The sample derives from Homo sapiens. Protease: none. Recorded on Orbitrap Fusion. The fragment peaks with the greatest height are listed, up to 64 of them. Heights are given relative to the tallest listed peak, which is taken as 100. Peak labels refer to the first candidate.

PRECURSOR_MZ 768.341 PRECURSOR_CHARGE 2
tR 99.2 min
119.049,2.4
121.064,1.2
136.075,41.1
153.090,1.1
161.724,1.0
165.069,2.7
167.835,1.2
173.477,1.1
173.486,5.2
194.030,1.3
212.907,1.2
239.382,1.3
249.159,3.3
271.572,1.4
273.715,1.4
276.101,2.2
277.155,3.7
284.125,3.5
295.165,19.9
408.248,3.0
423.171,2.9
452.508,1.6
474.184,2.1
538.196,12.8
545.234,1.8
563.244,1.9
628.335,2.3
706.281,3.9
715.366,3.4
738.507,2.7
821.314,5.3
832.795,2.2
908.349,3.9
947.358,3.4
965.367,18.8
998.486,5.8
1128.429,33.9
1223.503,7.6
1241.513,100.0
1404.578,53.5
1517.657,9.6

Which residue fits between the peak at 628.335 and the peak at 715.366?
Observed 87.031, residue mass 87.032, matched to serine (S).

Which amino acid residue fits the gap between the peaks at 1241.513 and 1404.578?
They sit 163.065 apart, and that matches tyrosine (Y) (residue mass 163.063).

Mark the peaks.
mz,ion
295.17,y(2) +YL
408.25,y(3) +L
628.34,y(5) +GY
715.37,y(6) +S
998.49,y(9) +PAD
276.10,b(2) +M[Oxidation]Q
423.17,b(3) +F
538.20,b(4) +D
706.28,b(6) +PA
821.31,b(7) +D
908.35,b(8) +S
965.37,b(9) +G
1128.43,b(10) +Y
1241.51,b(11) +L
1404.58,b(12) +Y
277.16,y(2)-H2O
947.36,b(9)-H2O
1223.50,b(11)-H2O
284.13,int DPA
136.08,immonium Y

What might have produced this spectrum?
M[Oxidation]QFDPADSGYLYL (99%)

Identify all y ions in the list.
y2, y3, y5, y6 and y9.

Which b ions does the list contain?
b2, b3, b4, b6, b7, b8, b9, b10, b11 and b12.

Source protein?
Plexin-D1 (PLXND1, Q9Y4D7), residues 523 to 535.

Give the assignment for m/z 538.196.
The peak at m/z 538.196 belongs to b(4), i.e. the first 4 residues (MQFD), charge 1+.